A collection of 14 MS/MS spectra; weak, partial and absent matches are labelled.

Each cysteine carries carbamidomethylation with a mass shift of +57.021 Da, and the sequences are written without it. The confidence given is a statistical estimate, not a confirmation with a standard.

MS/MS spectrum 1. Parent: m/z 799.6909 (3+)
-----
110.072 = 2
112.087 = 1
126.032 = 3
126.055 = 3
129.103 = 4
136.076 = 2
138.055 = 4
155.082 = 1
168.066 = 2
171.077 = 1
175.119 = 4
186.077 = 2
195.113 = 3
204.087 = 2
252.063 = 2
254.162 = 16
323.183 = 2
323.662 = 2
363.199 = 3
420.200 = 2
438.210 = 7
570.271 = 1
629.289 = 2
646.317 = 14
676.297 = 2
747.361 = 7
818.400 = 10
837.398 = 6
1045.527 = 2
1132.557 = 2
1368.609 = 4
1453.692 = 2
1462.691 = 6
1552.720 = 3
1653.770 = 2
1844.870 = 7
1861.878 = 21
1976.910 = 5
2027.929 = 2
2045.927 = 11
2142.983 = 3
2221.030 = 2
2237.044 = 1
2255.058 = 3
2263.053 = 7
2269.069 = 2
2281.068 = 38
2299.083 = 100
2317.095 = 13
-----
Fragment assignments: 175.119 y1, 363.199 y3, 646.317 y6, 323.662 y6(2+), 747.361 y7, 818.400 y8, 1045.527 y10, 1132.557 y11, 1462.691 y14, 1861.878 y17, 1976.910 y18, 254.162 b2, 629.289 y6-NH3, 2045.927 y19-H3PO4, 2142.983 y20-H3PO4, 323.183 b3-H3PO4, 438.210 b4-H3PO4, 837.398 b7-H3PO4, 1368.609 b12-H3PO4, 1552.720 b14-H3PO4, 1653.770 b15-H3PO4, 155.082 internal-PG, 112.087 immonium R-NH3
Suggested sequence: RPS[+79.9663]DQRN[+0.9840]GSWSNLATPGESTR (confidence 0.90)
Calculated mass: 2396.0506 Da
Share of listed intensity explained: 39%
Source protein: Membrane-associated guanylate kinase, WW and PDZ domain-containing protein 2-like (A0A913XPW5)

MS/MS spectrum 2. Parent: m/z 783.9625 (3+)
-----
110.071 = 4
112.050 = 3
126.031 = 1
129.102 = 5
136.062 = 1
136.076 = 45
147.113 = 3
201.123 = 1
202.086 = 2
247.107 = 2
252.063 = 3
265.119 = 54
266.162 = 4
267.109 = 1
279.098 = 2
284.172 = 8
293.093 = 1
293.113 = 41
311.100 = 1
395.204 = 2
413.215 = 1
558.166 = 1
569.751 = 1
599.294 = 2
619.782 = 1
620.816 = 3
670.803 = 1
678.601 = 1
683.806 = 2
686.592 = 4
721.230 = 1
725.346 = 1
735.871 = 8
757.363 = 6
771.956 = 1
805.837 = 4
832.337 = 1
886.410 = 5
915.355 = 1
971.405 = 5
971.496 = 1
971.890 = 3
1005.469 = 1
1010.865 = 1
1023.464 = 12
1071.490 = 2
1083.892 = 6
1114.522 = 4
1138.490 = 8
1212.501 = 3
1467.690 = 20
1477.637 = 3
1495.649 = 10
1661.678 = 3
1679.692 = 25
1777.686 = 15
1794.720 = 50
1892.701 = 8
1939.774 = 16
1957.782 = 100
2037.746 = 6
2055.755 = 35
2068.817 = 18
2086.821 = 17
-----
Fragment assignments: 147.113 y1, 284.172 y2, 413.215 y3, 599.294 y4, 757.363 y6, 886.410 y7, 1023.464 y8, 1138.490 y9, 569.751 y9(2+), 683.806 y11(2+), 1495.649 y12, 805.837 y13(2+), 1777.686 y14, 1892.701 y15, 2055.755 y16, 293.113 b2, 129.102 y1-H2O, 266.162 y2-H2O, 395.204 y3-H2O, 1477.637 y12-H2O, 1679.692 y14-H3PO4, 1794.720 y15-H3PO4, 1957.782 y16-H3PO4, 2037.746 y16-H2O, 2086.821 y17-H3PO4, 1083.892 y17-H2O(2+), 265.119 a2, 267.109 internal-HE, 279.098 internal-YD, 110.071 immonium H, 136.076 immonium Y
Suggested sequence: YEYDS[+79.9663]DEEVDHEGTWEHK picked at isotope +2 (confidence 0.65) / YEY[+79.9663]DSDEEVDHEGTWEHK picked at isotope +2 (confidence 0.30)
The doubt is over which residue is modified.

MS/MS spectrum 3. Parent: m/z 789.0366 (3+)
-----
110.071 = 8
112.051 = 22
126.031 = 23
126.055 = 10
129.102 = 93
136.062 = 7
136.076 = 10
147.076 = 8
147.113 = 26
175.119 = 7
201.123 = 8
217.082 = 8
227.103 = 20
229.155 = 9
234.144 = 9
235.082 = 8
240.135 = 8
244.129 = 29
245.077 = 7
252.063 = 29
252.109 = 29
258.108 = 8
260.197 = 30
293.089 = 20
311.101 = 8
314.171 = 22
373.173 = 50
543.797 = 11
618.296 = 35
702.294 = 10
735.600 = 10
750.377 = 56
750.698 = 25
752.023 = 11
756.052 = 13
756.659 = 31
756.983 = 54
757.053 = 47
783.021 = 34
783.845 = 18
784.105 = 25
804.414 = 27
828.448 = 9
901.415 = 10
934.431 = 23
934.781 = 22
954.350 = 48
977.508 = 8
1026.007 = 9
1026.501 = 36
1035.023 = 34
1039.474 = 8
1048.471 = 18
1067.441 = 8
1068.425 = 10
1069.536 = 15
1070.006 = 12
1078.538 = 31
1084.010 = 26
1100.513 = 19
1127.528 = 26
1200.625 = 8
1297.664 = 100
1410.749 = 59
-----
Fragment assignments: 147.113 y1, 260.197 y2, 828.448 y7, 1297.664 y11, 1410.749 y12, 954.350 b8, 1067.441 b9, 129.102 y1-H2O, 1026.007 y18-H3PO4(2+), 756.052 prec-H3PO4(3+), 373.173 internal-DEK, 1026.501 y18-H3PO4(2+) iso1
Suggested sequence: KSS[+79.9663]VNENDLPDEKENPVELK picked at isotope +1 (confidence 0.60) / KS[+79.9663]SVNENDLPDEKENPVELK picked at isotope +1 (confidence 0.25) / something else (confidence 0.15)
The doubt is over which residue is modified.
Source protein: SEC7 domain-containing protein (A0A913X1W0)

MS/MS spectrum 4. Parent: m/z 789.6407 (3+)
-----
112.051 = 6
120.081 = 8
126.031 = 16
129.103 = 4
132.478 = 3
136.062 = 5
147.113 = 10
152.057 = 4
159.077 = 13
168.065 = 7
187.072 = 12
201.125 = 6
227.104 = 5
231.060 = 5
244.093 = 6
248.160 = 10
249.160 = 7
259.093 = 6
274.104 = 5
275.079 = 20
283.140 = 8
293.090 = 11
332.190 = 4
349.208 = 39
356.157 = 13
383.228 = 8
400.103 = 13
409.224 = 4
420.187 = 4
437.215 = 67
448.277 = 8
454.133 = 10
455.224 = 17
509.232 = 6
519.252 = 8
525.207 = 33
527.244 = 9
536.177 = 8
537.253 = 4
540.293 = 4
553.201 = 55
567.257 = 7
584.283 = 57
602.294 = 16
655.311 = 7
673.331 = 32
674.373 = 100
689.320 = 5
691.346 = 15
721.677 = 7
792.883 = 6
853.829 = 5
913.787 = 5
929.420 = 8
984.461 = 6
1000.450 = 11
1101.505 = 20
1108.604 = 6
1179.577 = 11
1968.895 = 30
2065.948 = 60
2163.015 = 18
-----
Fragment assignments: 147.113 y1, 248.160 y2, 349.208 y3, 448.277 y4, 674.373 y6, 187.072 b2, 274.104 b3, 129.103 y1-H2O, 527.244 b6-H2O, 159.077 a2, 120.081 immonium F
Suggested sequence: GESTGLEFDDDDDS[+79.9663]EPEVTTK picked at isotope +1 (confidence 0.65) / GEST[+79.9663]GLEFDDDDDSEPEVTTK picked at isotope +1 (confidence 0.20) / something else (confidence 0.15)
The doubt is over which residue is modified.
Source protein: Uncharacterized protein (A0A913WWE5)

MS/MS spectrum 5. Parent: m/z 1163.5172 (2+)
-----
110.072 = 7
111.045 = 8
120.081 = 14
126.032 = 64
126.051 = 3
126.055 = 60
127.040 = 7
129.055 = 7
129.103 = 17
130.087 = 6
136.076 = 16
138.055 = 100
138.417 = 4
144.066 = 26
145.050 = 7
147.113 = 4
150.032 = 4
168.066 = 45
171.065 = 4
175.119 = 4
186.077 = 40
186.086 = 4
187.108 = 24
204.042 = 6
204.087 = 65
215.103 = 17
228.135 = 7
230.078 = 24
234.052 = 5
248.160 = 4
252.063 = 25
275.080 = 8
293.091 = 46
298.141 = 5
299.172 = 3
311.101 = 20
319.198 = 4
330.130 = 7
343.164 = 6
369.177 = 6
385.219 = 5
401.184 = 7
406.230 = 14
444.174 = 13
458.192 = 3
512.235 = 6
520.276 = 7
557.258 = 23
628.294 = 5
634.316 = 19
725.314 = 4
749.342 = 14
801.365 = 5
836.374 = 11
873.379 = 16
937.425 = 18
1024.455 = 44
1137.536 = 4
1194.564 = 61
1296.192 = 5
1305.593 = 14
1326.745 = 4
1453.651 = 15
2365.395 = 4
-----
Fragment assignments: 147.113 y1, 248.160 y2, 319.198 y3, 406.230 y4, 520.276 y5, 634.316 y6, 749.342 y7, 836.374 y8, 937.425 y9, 1024.455 y10, 1137.536 y11, 1194.564 y12, 1453.651 y14, 215.103 b2, 330.130 b3, 444.174 b4, 557.258 b5, 628.294 b6, 873.379 b8, 129.103 y1-H2O, 130.087 y1-NH3, 1305.593 y13-NH3, 725.314 b7-NH3, 187.108 a2, 299.172 internal-NLA, 343.164 internal-DNL
Suggested sequence: DVDNLANMMQGLSTSDNNSATK (confidence 0.99)
Calculated mass: 2325.0213 Da
Share of listed intensity explained: 35%
Source protein: Poly [ADP-ribose] polymerase 14-like (A0A913YCY8)

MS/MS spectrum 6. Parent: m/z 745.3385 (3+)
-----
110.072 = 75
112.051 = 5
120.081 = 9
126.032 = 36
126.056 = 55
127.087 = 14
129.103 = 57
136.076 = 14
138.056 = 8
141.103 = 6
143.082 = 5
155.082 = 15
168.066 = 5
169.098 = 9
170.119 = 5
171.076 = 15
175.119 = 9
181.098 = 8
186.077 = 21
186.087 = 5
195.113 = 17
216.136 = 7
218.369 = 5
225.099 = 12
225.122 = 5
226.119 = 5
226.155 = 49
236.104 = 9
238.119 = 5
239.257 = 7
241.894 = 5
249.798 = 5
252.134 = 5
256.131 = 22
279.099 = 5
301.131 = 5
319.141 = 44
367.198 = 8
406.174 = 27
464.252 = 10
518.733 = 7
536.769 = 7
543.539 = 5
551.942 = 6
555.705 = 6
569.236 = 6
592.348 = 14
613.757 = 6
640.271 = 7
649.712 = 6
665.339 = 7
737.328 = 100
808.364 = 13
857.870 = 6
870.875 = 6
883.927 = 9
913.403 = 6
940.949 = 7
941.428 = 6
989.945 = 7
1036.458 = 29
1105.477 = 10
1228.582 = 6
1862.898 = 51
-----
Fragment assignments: 319.141 y2, 406.174 y3, 569.236 y4, 640.271 y5, 737.328 y6, 808.364 y7, 1036.458 y9, 518.733 y9(2+), 989.945 y18(2+), 256.131 b3, 301.131 y2-H2O, 1105.477 y10-H3PO4, 940.949 y18-H3PO4(2+), 238.119 b3-H2O, 464.252 b10-NH3(2+), 127.087 internal-GP-CO, 141.103 internal-AP-CO, 155.082 internal-GP, 169.098 internal-AP, 195.113 internal-PP, 225.099 internal-SH, 226.155 internal-PK, 252.134 internal-GPP, 367.198 internal-PPTA, 592.348 internal-PPTAPK, 110.072 immonium H, 136.076 immonium Y
Suggested sequence: TGPPPTAPKPSS[+79.9663]PMAPAYSHY (confidence 0.85) / TGPPPTAPKPS[+79.9663]SPMAPAYSHY (confidence 0.10)
The doubt is over which residue is modified.
Calculated mass: 2232.9915 Da
Share of listed intensity explained: 56%

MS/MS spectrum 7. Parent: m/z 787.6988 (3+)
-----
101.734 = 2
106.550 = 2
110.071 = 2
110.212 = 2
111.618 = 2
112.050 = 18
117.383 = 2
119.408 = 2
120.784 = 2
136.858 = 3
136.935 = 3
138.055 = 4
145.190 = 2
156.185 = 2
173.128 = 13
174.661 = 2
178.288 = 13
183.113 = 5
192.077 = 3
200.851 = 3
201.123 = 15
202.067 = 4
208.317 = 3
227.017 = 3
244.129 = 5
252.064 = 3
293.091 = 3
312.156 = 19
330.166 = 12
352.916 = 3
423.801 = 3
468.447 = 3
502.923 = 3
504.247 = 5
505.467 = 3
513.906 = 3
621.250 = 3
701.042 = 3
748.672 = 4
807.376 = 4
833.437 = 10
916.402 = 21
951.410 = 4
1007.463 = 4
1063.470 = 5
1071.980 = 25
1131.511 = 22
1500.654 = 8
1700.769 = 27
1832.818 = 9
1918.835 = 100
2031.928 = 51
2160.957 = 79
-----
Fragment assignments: 833.437 y7, 1500.654 y13, 807.376 y14(2+), 1700.769 y15, 916.402 y16(2+), 1918.835 y17, 2031.928 y18, 2160.957 y19, 1131.511 y20(2+), 201.123 b2, 330.166 b3, 951.410 y17-NH3(2+), 1007.463 y18-H2O(2+), 1071.980 y19-H2O(2+), 183.113 b2-H2O, 312.156 b3-H2O, 173.128 a2
Suggested sequence: VTELSMSLNDSNNTSQTLQEK with a sodium ion in place of a proton (+21.982 Da); the site is not settled (confidence 0.40) / something else (confidence 0.60)

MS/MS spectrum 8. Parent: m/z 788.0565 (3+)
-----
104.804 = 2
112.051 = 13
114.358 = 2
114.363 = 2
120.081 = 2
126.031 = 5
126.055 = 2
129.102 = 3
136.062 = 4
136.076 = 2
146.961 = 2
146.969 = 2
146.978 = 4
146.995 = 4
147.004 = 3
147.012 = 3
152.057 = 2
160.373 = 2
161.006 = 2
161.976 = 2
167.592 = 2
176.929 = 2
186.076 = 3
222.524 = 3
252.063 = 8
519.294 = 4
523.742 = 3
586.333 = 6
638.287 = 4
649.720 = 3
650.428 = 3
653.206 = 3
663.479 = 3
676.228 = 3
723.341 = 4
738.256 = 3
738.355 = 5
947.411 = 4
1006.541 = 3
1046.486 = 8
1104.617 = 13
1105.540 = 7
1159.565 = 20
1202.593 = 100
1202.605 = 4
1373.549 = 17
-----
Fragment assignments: 586.333 y5, 1105.540 y10, 1202.593 y11, 947.411 b9, 1046.486 b10, 523.742 b10(2+), 1159.565 b11, 1104.617 y11-H3PO4
Suggested sequence: M[+15.9949]DVSKPTGDVIPPGALT[+79.9663]PNLSR picked at isotope +1 (confidence 0.45) / MDVSKP[+15.9949]TGDVIPPGALT[+79.9663]PNLSR picked at isotope +1 (confidence 0.15) / something else (confidence 0.40)
The doubt is over which residue is modified.

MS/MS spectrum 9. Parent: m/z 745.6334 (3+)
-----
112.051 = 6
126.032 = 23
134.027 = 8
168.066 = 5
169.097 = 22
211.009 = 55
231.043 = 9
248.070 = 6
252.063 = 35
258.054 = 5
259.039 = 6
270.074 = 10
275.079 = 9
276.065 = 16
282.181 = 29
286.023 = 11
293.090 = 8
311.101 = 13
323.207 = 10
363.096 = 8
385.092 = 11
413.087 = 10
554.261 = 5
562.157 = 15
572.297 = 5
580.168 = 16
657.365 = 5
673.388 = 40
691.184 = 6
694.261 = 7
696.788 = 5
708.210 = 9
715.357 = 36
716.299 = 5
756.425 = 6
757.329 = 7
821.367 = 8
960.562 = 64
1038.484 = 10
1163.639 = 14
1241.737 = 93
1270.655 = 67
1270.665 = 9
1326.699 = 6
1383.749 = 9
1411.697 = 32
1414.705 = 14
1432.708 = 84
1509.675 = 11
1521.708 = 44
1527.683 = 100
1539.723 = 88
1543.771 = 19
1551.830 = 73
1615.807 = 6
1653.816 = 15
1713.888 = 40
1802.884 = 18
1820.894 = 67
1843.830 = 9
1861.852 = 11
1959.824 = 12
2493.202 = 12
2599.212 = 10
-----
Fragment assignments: 673.388 y6, 1038.484 y9, 1527.683 y13, 821.367 y14(2+), 1959.824 y17, 276.065 b2, 363.096 b3, 708.210 b6, 756.425 y7-H2O, 554.261 y10-H3PO4(2+), 1509.675 y13-H2O, 715.357 y13-H3PO4(2+), 1861.852 y17-H3PO4, 258.054 b2-H2O, 259.039 b2-NH3, 691.184 b6-NH3, 248.070 a2, 323.207 internal-PPK
Suggested sequence: CN[+0.9840]SCANPPKS[+79.9663]PS[+79.9663]TPSTLQK (confidence 0.50) / something else (confidence 0.50)

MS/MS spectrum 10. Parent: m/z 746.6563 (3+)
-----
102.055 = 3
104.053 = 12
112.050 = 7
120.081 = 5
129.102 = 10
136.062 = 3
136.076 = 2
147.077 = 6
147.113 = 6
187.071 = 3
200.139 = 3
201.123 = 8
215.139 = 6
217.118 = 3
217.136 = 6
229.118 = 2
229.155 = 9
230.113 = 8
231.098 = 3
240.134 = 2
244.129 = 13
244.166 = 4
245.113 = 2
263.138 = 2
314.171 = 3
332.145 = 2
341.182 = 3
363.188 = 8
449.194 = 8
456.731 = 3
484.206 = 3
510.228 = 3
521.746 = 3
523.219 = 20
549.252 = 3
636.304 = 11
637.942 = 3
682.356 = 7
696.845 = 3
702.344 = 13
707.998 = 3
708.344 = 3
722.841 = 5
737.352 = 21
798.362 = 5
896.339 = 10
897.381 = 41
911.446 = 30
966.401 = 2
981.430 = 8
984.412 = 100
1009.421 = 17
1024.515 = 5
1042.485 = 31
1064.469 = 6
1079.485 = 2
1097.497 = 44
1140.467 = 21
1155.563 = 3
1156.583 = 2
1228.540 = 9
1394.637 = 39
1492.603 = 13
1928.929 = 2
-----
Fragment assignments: 147.113 y1, 363.188 y3, 523.219 y4, 636.304 y5, 737.352 y6, 897.381 y7, 449.194 y7(2+), 984.412 y8, 1097.497 y9, 549.252 y9(2+), 1228.540 y10, 200.139 b2, 896.339 b8, 1009.421 b9, 1140.467 b10, 129.102 y1-H2O, 966.401 y8-H2O, 1079.485 y9-H2O, 798.362 b8-H3PO4, 911.446 b9-H3PO4, 1042.485 b10-H3PO4, 521.746 b10-H3PO4(2+), 1155.563 b11-H3PO4, 981.430 a9, 187.071 internal-GE, 201.123 internal-LS, 215.139 internal-TL, 229.118 internal-DL, 102.055 immonium E, 104.053 immonium M
Suggested sequence: AKS[+79.9663]IGEDDLMLSCTLCSEK picked at isotope +1 (confidence 0.99)
Calculated mass: 2235.9463 Da
Share of listed intensity explained: 70%

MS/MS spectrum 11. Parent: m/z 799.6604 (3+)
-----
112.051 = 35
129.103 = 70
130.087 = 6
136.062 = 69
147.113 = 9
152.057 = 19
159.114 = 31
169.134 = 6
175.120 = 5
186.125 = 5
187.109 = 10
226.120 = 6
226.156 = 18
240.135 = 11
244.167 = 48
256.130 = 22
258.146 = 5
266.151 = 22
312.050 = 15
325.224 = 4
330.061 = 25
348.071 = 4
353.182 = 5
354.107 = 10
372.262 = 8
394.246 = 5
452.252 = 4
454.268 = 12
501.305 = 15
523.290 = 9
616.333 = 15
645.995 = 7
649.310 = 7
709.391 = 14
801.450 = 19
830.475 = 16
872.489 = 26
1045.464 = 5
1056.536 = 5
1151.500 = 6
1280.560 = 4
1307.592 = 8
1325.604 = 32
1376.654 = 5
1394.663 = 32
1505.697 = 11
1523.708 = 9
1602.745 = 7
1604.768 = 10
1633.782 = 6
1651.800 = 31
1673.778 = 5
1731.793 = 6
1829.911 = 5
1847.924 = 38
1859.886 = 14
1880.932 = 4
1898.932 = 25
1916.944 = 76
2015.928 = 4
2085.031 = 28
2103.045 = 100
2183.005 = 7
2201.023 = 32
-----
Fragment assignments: 147.113 y1, 244.167 y2, 372.262 y3, 501.305 y4, 616.333 y5, 801.450 y7, 872.489 y8, 187.109 b2, 354.107 b3, 129.103 y1-H2O, 130.087 y1-NH3, 226.156 y2-H2O, 1056.536 y10-H3PO4, 256.130 b3-H3PO4, 353.182 b4-H3PO4, 452.252 b5-H3PO4, 709.391 b7-H3PO4, 159.114 a2, 325.224 internal-PVK, 454.268 internal-PVKE
Suggested sequence: SVS[+79.9663]PVKEPS[+79.9663]GDS[+79.9663]DAGKDEKPK (confidence 0.95)
Calculated mass: 2395.9587 Da
Share of listed intensity explained: 31%

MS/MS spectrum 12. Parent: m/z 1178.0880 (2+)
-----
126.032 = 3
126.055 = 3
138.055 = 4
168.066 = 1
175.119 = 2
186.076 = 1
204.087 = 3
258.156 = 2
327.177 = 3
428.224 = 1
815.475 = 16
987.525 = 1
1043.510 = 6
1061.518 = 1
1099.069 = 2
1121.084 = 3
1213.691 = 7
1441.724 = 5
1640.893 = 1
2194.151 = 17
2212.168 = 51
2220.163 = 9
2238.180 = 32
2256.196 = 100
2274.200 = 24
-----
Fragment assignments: 175.119 y1, 815.475 y8, 987.525 y10, 1213.691 y12, 1640.893 y16, 258.156 b2, 327.177 b3-H3PO4, 428.224 b4-H3PO4, 1043.510 b10-H3PO4, 1441.724 b14-H3PO4
Suggested sequence: RTS[+79.9663]TSTAQIDIIGDLLTAGANR picked at isotope +1 (confidence 0.55) / RTST[+79.9663]STAQIDIIGDLLTAGANR picked at isotope +1 (confidence 0.15) / RTSTS[+79.9663]TAQIDIIGDLLTAGANR picked at isotope +1 (confidence 0.15) / RTSTST[+79.9663]AQIDIIGDLLTAGANR picked at isotope +1 (confidence 0.05) / something else (confidence 0.10)
The doubt is over which residue is modified.
Source protein: Uncharacterized protein (A0A913XEA6)

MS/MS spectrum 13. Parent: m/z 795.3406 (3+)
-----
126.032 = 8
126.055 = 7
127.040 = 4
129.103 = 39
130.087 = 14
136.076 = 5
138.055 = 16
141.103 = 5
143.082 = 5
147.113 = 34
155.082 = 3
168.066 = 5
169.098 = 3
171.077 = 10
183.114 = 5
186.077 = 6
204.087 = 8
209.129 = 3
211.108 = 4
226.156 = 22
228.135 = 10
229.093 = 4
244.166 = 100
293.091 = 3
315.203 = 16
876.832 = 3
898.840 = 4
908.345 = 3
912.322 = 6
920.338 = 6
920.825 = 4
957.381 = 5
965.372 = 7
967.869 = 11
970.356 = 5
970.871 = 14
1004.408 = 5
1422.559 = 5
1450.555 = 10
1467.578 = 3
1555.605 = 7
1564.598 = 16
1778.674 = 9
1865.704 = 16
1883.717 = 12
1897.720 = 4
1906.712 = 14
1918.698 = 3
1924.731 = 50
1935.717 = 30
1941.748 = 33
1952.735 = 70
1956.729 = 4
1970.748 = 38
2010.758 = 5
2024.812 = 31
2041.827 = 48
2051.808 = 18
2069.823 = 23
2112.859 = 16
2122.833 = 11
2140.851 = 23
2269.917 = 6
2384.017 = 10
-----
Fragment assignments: 147.113 y1, 244.166 y2, 315.203 y3, 228.135 b2, 965.372 b8, 1450.555 b12, 1564.598 b13, 1883.717 b16, 1970.748 b17, 2069.823 b18, 2140.851 b19, 129.103 y1-H2O, 130.087 y1-NH3, 226.156 y2-H2O, 211.108 b2-NH3, 1778.674 b15-H2O, 1865.704 b16-H2O, 1952.735 b17-H2O, 2051.808 b18-H2O, 2122.833 b19-H2O, 1422.559 a12, 2041.827 a18, 2112.859 a19, 2384.017 prec, 141.103 internal-AP-CO, 169.098 internal-AP, 229.093 internal-NN
Suggested sequence: INNEDLNNNNQENMTSSVAPK with a calcium ion in place of two protons (+37.947 Da); the site is not settled (confidence 0.40) / something else (confidence 0.60)

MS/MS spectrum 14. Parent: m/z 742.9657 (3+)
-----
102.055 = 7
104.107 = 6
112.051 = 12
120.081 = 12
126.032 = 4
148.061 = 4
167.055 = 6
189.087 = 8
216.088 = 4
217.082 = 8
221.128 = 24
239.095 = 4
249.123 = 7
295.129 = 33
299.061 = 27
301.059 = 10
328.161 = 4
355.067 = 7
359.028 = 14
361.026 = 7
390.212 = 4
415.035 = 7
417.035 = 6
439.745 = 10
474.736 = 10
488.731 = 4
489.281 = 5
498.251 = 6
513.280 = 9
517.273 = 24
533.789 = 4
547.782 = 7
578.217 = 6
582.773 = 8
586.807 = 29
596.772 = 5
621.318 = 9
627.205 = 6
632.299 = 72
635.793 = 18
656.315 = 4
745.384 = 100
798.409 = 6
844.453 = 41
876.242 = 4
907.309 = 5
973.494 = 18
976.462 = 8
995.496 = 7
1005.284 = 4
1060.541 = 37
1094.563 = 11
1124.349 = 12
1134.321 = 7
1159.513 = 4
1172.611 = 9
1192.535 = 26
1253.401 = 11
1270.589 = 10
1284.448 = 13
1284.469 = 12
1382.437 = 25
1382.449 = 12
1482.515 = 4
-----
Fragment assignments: 517.273 y4, 632.299 y5, 745.384 y6, 844.453 y7, 973.494 y8, 249.123 b2, 1124.349 b9, 1253.401 b10, 627.205 b10(2+), 1382.437 b11, 578.217 b10-H3PO4(2+), 1284.469 b11-H3PO4, 221.128 a2, 102.055 immonium E, 120.081 immonium F
Suggested sequence: TFPHDDS[+79.9663]DEEEVIDENVR picked at isotope +1 (confidence 0.85) / something else (confidence 0.15)
Calculated mass: 2224.8798 Da
Share of listed intensity explained: 44%

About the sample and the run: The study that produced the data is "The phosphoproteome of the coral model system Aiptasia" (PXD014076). The sample was obtained from Exaiptasia diaphana. Proteins were cut into peptides with trypsin. Note that fragments of known charge are reported as if singly charged.